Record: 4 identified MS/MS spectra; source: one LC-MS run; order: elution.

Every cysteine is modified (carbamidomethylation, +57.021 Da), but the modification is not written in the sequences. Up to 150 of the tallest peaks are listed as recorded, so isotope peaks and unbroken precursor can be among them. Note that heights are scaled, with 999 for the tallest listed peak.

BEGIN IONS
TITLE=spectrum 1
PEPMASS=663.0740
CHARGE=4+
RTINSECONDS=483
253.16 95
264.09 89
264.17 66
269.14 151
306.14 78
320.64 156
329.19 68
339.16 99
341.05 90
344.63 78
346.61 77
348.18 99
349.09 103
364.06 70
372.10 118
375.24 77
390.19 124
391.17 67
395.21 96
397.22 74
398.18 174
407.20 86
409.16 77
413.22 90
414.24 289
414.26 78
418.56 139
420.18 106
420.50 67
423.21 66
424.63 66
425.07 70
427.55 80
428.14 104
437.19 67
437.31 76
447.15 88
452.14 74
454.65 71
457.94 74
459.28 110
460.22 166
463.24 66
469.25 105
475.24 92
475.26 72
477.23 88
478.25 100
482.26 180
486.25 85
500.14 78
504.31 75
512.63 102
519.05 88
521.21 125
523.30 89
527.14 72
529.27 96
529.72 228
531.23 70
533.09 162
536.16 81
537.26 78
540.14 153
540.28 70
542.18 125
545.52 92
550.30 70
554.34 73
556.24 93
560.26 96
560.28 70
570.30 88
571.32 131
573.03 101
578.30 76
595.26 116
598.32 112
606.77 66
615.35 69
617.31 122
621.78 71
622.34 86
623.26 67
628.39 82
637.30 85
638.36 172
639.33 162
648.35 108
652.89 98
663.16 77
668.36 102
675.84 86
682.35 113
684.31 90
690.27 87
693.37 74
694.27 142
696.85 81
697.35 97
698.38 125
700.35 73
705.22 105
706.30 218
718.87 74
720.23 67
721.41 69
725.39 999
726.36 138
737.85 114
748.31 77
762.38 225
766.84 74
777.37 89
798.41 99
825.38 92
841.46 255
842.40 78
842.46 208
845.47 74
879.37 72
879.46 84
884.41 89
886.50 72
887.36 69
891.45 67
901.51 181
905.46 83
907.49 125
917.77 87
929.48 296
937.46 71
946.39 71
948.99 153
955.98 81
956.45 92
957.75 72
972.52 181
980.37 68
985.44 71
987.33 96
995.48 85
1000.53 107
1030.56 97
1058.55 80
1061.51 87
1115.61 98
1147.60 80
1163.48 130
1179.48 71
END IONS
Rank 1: SGLRPVDFGAGTSKLQNTNGGDENSK, good, 90%
Mass error: -4.6 ppm | Matched intensity: 18% | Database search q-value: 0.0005
Fragment annotation:
348.18  y(3)
397.22  b(4)-NH3
414.24  b(4)
477.23  y(4)
529.27  b(11) 2+
706.30  y(7)
725.39  b(7)
737.85  y(14)-NH3 2+
825.38  y(16) 2+
929.48  b(9)
972.52  a(10)
1000.53  b(10)
1061.51  y(21)-NH3 2+
1163.48  y(11)

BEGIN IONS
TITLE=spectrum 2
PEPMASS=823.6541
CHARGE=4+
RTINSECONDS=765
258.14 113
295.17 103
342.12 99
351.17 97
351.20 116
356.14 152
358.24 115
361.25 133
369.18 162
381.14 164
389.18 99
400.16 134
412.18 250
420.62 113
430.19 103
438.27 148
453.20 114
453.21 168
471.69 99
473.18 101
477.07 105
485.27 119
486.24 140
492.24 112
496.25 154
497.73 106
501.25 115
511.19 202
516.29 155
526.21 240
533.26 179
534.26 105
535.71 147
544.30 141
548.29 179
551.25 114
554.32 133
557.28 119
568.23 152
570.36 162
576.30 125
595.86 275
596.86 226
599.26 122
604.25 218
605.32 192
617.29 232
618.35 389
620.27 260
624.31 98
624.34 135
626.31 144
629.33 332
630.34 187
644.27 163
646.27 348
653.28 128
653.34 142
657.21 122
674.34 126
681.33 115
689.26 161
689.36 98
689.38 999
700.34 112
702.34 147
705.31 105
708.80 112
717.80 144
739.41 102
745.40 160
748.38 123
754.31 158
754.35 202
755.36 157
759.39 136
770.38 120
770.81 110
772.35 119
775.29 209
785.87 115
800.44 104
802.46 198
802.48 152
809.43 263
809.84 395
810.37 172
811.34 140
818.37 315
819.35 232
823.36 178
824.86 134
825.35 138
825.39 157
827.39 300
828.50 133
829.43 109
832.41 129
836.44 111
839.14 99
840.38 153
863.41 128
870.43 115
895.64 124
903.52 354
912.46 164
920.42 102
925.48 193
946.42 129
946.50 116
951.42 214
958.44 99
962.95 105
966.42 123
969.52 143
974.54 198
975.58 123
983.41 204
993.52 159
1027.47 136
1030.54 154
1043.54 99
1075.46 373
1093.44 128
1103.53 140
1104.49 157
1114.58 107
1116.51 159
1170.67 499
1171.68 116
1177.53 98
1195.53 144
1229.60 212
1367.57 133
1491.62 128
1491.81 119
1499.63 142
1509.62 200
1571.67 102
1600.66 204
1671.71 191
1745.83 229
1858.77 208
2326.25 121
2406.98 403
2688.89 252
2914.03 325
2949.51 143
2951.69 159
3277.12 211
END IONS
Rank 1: KKGSGEDDEEETETTPTSTVPVATIAQETLK, good, 90%
Mass error: -0.5 ppm | Matched intensity: 17% | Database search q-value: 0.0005
Fragment annotation:
361.25  y(3)
618.35  y(5)
644.27  b(12)-H2O 2+
653.28  b(12) 2+
689.38  y(6)
702.34  b(7)
708.80  b(13)-H2O 2+
717.80  b(13) 2+
802.46  y(7)
809.84  b(15)-H2O 2+
903.52  y(8)
946.42  b(9)
1075.46  b(10)
1170.67  y(11)
1171.68  y(11) M+1

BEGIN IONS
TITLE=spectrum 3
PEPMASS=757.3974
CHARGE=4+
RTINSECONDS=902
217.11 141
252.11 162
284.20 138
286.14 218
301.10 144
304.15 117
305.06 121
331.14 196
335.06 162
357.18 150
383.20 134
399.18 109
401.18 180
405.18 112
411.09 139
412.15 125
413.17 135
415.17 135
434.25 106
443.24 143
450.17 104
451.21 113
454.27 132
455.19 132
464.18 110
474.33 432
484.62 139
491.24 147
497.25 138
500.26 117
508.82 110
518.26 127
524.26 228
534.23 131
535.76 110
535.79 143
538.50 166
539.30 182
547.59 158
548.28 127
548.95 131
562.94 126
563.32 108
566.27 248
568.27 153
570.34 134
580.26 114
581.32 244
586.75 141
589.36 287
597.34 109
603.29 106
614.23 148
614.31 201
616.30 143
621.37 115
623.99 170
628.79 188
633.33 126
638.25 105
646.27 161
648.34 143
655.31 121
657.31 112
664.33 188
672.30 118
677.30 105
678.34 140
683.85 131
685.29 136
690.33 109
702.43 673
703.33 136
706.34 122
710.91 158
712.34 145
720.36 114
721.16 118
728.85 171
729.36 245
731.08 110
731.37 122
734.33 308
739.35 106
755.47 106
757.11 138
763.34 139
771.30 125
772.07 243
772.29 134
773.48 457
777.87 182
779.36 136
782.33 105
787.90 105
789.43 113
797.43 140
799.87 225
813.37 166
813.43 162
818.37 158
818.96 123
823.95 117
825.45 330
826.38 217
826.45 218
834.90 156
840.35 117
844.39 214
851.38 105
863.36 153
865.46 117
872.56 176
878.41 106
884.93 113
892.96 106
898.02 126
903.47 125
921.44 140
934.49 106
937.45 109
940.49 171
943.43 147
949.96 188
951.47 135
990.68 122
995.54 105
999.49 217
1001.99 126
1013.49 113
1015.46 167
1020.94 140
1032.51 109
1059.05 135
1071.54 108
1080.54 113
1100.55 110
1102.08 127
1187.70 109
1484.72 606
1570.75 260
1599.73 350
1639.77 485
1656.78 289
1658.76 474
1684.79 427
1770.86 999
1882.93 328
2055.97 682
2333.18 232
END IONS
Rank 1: WSSHRRTQSTQENSLQEVVAIDTLLK, good, 90%
Mass error: +0.8 ppm | Matched intensity: 18% | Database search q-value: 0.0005
Fragment annotation:
284.20  internal VAI
474.33  y(4)
589.36  y(5)
614.31  b(10) 2+
678.34  b(11) 2+
702.43  y(6)
734.33  b(12)-NH3 2+
755.47  y(7)-H2O
773.48  y(7)
799.87  b(13) 2+
813.43  b(21) 3+
834.90  b(14)-NH3 2+
872.56  y(8)
1100.55  y(20)-NH3 2+
1484.72  b(12)
2055.97  b(17)

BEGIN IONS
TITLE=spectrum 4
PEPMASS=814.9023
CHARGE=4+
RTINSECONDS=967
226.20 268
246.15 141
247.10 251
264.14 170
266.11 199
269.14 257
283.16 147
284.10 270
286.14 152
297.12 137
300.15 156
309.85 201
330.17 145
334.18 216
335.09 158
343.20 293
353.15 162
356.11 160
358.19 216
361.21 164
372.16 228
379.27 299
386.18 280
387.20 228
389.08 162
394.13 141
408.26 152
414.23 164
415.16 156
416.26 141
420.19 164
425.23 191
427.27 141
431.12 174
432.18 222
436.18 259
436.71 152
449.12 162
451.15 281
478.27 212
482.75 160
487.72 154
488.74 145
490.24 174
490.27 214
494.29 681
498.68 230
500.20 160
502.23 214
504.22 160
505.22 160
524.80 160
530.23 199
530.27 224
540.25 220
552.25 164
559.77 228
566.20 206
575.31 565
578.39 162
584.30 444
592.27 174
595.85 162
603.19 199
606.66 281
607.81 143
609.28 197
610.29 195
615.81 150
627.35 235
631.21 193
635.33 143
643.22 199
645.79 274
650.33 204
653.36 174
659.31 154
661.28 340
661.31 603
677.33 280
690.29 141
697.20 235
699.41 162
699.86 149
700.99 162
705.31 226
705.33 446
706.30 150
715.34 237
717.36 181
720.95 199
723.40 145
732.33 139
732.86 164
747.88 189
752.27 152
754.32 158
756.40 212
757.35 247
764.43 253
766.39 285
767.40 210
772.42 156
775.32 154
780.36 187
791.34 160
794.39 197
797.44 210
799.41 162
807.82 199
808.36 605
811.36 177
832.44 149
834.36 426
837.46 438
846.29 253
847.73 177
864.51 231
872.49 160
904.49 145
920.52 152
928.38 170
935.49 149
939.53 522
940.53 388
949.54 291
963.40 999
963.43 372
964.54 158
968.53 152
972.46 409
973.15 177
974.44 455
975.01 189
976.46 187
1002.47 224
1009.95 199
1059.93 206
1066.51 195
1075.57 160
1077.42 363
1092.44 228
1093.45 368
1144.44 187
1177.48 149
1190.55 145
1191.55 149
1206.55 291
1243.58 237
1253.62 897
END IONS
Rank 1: SKNAEMFPSPTPPLVSPTAVIEEENDDSVR, good, 90%
Mass error: +6.0 ppm | Matched intensity: 14% | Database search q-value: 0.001
Fragment annotation:
330.17  b(3)
353.15  y(6) 2+
361.21  y(3)
487.72  b(9)-H2O 2+
530.27  b(5)
661.31  b(6)
705.31  y(6)
791.34  b(7)-NH3
808.36  b(7)
834.36  y(7)
963.40  y(8)
974.44  b(9)-H2O
1092.44  y(9)
1190.55  b(11)
1191.55  b(11) M+1

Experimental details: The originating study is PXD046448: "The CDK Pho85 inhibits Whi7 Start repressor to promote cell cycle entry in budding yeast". Organism(s): Saccharomyces cerevisiae. Phosphoproteomics of budding yeast comparing wild-type and pho85 deletion cells expressing GAL1-driven WHI7-HA induced with beta-estradiol. Whi7 was immunoprecipitated and phosphopeptides were enriched to find Pho85-dependent phosphorylation. Anti-HA immunoprecipitation of Whi7-HA, SP3 cleanup, trypsin digestion, TiO2 phosphopeptide enrichment, Evosep One LC, timsTOF Flex ddaPASEF positive mode. Sample details: genotype: wild type; method: TiO2 phospho enrichment, timsTOF Flex ddaPASEF. Proteins were cut into peptides with trypsin.